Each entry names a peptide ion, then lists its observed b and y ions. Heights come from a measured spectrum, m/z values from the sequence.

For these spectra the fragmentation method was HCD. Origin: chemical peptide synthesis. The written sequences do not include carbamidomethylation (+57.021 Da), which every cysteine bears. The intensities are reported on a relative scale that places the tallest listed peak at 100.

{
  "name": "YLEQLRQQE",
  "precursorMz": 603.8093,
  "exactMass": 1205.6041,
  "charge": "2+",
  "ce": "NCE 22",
  "peak_list": [[1059.558,5,"b8"],[1043.548,9,"y8"],[930.464,100,"y7"],[803.441,20,"b6"],[801.421,45,"y6"],[673.363,35,"y5"],[647.340,20,"b5"],[560.279,55,"y4"],[534.256,18,"b4"],[530.283,59,"b8++"],[522.278,15,"y8++"],[465.736,27,"y7++"],[406.197,25,"b3"],[404.178,9,"y3"],[401.214,2,"y6++"],[277.155,76,"b2"],[276.119,13,"y2"],[148.060,9,"y1"]]
}

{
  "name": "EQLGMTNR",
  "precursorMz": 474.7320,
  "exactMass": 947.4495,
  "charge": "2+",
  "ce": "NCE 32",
  "peak_list": [[691.356,61,"y6"],[578.271,100,"y5"],[521.250,18,"y4"],[410.211,12,"y7++"],[390.210,34,"y3"],[346.181,4,"y6++"],[289.162,6,"y2"],[258.108,19,"b2"],[175.119,9,"y1"]]
}

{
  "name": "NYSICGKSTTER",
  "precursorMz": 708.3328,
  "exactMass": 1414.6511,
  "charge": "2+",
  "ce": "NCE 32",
  "peak_list": [[1138.552,62,"y10"],[1051.520,34,"y9"],[938.436,100,"y8"],[910.409,1,"b8"],[778.405,53,"y7"],[721.384,10,"y6"],[651.311,22,"y11++"],[638.260,1,"b5"],[593.289,33,"y5"],[569.780,52,"y10++"],[526.264,14,"y9++"],[506.257,8,"y4"],[478.230,2,"b4"],[469.722,30,"y8++"],[405.209,4,"y3"],[365.146,21,"b3"],[304.162,3,"y2"],[278.114,60,"b2"],[175.119,14,"y1"]]
}

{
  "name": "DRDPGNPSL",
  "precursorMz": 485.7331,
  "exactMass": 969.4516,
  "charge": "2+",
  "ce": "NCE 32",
  "peak_list": [[839.364,4,"b8"],[655.279,100,"b6"],[541.237,12,"b5"],[387.162,11,"b3"],[328.143,5,"b6++"],[316.187,18,"y3"],[272.135,2,"b2"],[219.134,6,"y2"],[132.102,5,"y1"]]
}

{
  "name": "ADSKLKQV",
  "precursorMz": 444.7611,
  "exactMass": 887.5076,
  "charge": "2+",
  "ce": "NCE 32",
  "peak_list": [[817.478,33,"y7"],[771.436,23,"b7"],[702.451,70,"y6"],[643.377,33,"b6"],[615.419,35,"y5"],[515.282,76,"b5"],[487.324,61,"y4"],[409.243,40,"y7++"],[402.198,20,"b4"],[386.222,57,"b7++"],[374.240,47,"y3"],[351.729,82,"y6++"],[308.213,15,"y5++"],[246.145,54,"y2"],[187.071,100,"b2"],[118.086,58,"y1"]]
}

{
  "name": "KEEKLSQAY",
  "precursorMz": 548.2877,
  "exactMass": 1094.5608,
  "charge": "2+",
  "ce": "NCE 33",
  "peak_list": [[967.473,39,"y8"],[914.494,20,"b8"],[843.457,23,"b7"],[838.430,34,"y7"],[715.398,13,"b6"],[709.388,19,"y6"],[628.366,13,"b5"],[515.282,16,"b4"],[457.751,26,"b8++"],[387.187,18,"b3"],[358.203,9,"b6++"],[258.145,12,"b2"],[253.118,45,"y2"],[182.081,100,"y1"]]
}

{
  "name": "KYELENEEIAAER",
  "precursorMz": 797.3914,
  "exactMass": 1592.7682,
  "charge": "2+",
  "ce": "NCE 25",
  "peak_list": [[1465.681,79,"y12"],[1302.617,96,"y11"],[1290.621,7,"b11"],[1219.584,16,"b10"],[1173.575,80,"y10"],[1148.547,23,"b9"],[1060.491,91,"y9"],[1035.463,19,"b8"],[931.448,100,"y8"],[906.420,21,"b7"],[817.405,39,"y7"],[777.378,14,"b6"],[733.344,59,"y12++"],[688.362,47,"y6"],[663.335,51,"b5"],[587.291,7,"y10++"],[559.320,41,"y5"],[534.292,40,"b4"],[446.236,51,"y4"],[421.208,50,"b3"],[375.199,33,"y3"],[304.162,16,"y2"],[292.166,50,"b2"],[175.119,40,"y1"]]
}

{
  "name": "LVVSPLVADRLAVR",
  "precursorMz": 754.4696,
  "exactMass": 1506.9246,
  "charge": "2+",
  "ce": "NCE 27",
  "peak_list": [[1333.820,38,"b13"],[1109.679,11,"y10"],[894.529,34,"b9"],[708.465,7,"b7"],[697.928,8,"y13++"],[648.393,25,"y12++"],[614.410,100,"y5"],[609.397,6,"b6"],[598.859,26,"y11++"],[555.343,30,"y10++"],[458.309,10,"y4"],[399.260,13,"b4"],[345.224,5,"y3"],[312.228,17,"b3"],[213.160,40,"b2"],[175.119,58,"y1"]]
}

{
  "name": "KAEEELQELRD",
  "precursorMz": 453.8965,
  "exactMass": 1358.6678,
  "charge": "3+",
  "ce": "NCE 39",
  "peak_list": [[773.415,4,"y6"],[700.351,11,"b6"],[660.331,52,"y5"],[587.267,51,"b5"],[532.273,100,"y4"],[458.225,26,"b4"],[403.230,91,"y3"],[329.182,19,"b3"],[290.146,35,"y2"],[200.139,16,"b2"],[134.045,5,"y1"]]
}

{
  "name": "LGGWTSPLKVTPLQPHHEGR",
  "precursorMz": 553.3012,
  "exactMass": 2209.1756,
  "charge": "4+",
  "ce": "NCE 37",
  "peak_list": [[1398.760,2,"y12"],[1270.665,9,"y11"],[1237.694,3,"b12"],[1171.597,17,"y10"],[1070.549,34,"y9"],[973.496,6,"y8"],[898.992,4,"y16++"],[860.412,10,"y7"],[848.468,5,"y15++"],[804.952,12,"y14++"],[756.426,4,"y13++"],[732.354,100,"y6"],[699.884,16,"y12++"],[699.704,7,"y19+++"],[699.346,2,"b7"],[680.697,2,"y18+++"],[635.836,7,"y11++"],[635.301,16,"y5"],[599.664,3,"y16+++"],[586.302,15,"y10++"],[565.981,6,"y15+++"],[536.970,9,"y14+++"],[535.778,23,"y9++"],[498.242,27,"y4"],[487.252,3,"y8++"],[466.925,1,"y12+++"],[430.710,2,"y7++"],[366.680,22,"y6++"],[361.183,10,"y3"],[318.154,12,"y5++"],[249.625,3,"y4++"],[232.140,15,"y2"],[228.134,5,"b3"],[175.119,4,"y1"],[171.113,20,"b2"]]
}